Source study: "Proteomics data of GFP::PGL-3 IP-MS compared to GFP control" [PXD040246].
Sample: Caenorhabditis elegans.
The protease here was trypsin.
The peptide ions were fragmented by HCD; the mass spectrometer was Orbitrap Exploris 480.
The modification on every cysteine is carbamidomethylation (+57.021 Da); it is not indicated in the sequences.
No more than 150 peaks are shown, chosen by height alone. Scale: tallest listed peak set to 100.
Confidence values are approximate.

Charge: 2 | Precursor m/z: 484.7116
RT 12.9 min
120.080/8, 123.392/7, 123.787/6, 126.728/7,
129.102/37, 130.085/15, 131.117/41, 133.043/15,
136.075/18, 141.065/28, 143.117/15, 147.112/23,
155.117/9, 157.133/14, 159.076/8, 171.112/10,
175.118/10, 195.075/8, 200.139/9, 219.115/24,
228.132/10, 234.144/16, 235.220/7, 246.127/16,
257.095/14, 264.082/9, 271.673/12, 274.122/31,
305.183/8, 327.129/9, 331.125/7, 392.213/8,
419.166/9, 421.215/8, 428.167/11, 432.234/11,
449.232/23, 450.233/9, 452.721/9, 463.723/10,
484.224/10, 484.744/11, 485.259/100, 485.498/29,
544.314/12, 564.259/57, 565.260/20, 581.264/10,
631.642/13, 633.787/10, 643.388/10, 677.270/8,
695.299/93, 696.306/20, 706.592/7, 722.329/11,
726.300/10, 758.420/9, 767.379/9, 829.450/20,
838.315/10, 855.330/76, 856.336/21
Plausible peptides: {"ICMN(deam)GSASK": 0.99}
Modified residues: deamidation on N4
Formula: C37H65N11O15S2
Intensity explained: 50%
Bond coverage: 8 of 8
Identified fragments: 129.102 = y1-H2O, 130.085 = y1-NH3, 133.043 = imm C(cam), 141.065 = int. SA-H2O, 147.112 = y1, 159.076 = int. SA, 234.144 = y2, 246.127 = a2, 274.122 = b2, 305.183 = y3, 331.125 = int. N(deam)GSA, 392.213 = y4, 419.166 = y8-H2O++, 428.167 = y8++, 449.232 = y5, 450.233 = y5 isotope, 564.259 = y6, 565.260 = y6 isotope, 695.299 = y7, 696.306 = y7 isotope, 838.315 = y8-NH3, 855.330 = y8, 856.336 = y8 isotope